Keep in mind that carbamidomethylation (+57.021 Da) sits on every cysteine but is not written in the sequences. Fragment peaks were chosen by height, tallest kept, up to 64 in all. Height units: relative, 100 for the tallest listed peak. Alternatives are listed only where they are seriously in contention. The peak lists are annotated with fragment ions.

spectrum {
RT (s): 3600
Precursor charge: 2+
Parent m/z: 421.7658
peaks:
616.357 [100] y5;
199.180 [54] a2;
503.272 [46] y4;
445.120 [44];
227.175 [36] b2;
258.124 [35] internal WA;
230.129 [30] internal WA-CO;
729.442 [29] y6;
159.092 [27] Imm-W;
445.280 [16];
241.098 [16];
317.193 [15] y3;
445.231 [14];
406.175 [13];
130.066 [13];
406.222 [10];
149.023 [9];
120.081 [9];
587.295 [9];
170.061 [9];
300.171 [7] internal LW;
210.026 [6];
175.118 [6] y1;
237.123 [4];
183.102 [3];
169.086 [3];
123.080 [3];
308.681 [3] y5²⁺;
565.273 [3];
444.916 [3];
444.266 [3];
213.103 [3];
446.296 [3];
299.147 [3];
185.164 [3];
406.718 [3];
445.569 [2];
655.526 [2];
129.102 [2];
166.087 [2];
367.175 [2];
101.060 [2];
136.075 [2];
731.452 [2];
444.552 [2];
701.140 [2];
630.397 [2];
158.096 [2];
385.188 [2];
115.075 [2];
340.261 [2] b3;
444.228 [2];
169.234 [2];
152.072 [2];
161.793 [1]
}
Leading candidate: ILLWAAR
Posterior probability: 0.98
Modifications: none | Chemical formula: C41H67N11O8 | Theoretical neutral mass: 841.5174 Da | Precursor mass error: -0.4 ppm | Backbone bonds with an ion: 5 of 6 | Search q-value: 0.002 | Specificity: one end was not made by the enzyme

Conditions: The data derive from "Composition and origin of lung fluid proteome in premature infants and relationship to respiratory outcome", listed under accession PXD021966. The sample was taken from Homo sapiens. Experimental condition: material: tracheal aspirate; clinical group: intubated premature infant with lung injury. The peptides come from proteins digested with trypsin. Instrument = Q Exactive; fragmentation = HCD.